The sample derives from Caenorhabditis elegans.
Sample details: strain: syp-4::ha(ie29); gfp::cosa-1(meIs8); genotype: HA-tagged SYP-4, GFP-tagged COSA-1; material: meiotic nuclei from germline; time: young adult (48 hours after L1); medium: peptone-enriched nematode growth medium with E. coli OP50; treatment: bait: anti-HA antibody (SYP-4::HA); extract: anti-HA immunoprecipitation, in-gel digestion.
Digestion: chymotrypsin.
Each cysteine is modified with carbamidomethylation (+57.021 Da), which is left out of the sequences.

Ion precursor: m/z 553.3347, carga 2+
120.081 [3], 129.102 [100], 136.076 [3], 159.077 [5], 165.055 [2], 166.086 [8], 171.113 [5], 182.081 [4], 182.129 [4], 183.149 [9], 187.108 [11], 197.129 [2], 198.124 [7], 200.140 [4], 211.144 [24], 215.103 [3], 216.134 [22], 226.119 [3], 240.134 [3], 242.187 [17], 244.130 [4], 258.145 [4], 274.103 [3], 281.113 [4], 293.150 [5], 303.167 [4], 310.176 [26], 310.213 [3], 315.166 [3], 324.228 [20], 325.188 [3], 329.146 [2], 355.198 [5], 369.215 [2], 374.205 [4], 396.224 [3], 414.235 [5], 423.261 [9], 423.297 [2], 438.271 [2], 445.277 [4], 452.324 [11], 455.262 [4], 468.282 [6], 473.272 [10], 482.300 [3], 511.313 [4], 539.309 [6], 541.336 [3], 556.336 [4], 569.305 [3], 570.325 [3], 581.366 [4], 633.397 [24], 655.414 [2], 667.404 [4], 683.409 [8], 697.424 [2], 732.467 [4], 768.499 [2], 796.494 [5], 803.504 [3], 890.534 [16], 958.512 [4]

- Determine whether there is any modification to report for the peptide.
  No, none.

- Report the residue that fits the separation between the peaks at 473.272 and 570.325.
  Taking the difference yields 97.053, in agreement with proline (P), residue mass 97.053.

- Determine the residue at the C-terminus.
  It is tyrosine (Y).

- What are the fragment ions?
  {"y1": 182.081, "y2": 310.176, "y3": 423.261, "y5": 633.397, "y6": 732.467, "y7": 803.504, "y8": 890.534, "b2": 216.134, "b3": 303.167, "b4": 374.205, "b5": 473.272, "b6": 570.325, "b7": 683.409, "b8": 796.494, "y2-NH3": 293.150, "b2-H2O": 198.124, "b5-H2O": 455.262, "a5": 445.277, "a7": 655.414, "a8": 768.499, "internal-SAV-H2O": 240.134, "internal-SAV": 258.145, "internal-VPI": 310.213, "internal-PII": 324.228, "internal-SAVP": 355.198, "internal-VPII": 423.297, "internal-PIIK": 452.324, "immonium Y": 136.076}

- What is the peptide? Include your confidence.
  SKSAVPIIKY
Confidence: 99%

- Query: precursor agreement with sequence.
  From the calculated m/z, 553.3344, an error of +0.5 ppm follows.